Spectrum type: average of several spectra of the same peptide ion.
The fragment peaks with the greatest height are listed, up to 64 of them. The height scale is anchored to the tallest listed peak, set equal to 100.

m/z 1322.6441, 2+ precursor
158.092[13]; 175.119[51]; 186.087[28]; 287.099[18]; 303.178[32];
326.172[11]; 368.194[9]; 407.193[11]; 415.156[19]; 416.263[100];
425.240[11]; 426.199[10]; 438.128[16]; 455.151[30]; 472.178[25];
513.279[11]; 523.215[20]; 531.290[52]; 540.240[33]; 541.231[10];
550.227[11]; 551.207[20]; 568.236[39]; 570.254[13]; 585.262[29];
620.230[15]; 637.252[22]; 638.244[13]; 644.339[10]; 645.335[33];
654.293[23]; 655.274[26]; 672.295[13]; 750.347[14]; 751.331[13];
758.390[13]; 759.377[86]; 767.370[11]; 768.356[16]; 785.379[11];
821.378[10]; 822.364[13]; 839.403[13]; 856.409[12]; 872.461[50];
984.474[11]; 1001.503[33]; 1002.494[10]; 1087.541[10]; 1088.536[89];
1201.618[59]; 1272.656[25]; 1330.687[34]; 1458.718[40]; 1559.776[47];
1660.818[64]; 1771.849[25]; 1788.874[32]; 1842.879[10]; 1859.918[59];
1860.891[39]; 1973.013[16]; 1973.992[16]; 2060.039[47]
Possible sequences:
#1 NANDGISLAQTTEGALSEINNN[+0.9840]LQR: fairly confident, 90%
Modifications: deamidation on N22
Molecular formula: C107H178N34O44
Share of listed intensity explained: 78%
Order not fixed by the main ion series: N1-A2, N3-D4, E13-G14
Fragment matches: 416.263: y3; 1088.536: y9; 759.377: y6; 1660.818: y15; 1201.618: y10; 1859.918: y17; 531.290: y4; 175.119: y1; 872.461: y7; 1559.776: y14; 2060.039: y19; 1458.718: y13; 1860.891: y17 isotope; 568.236: b6-NH3; 645.335: y5; 1001.503: y8; 1788.874: y16; 303.178: y2; 455.151: b5-NH3; 585.262: b6; 186.087: b2; 655.274: b7-NH3; 1771.849: y16-NH3; 472.178: b5; 1272.656: y11; 415.156: b4; 287.099: int(NDG); 1973.013: y18; 768.356: b8-NH3; 1973.992: y18 isotope; 672.295: b7; 158.092: a2; 856.409: b9; 767.370: b8-H2O; 785.379: b8; 984.474: b10; 513.279: y4-H2O; 1002.494: y8 isotope; 1842.879: y17-NH3

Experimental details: This sample is of Escherichia coli origin. Fragmentation: HCD.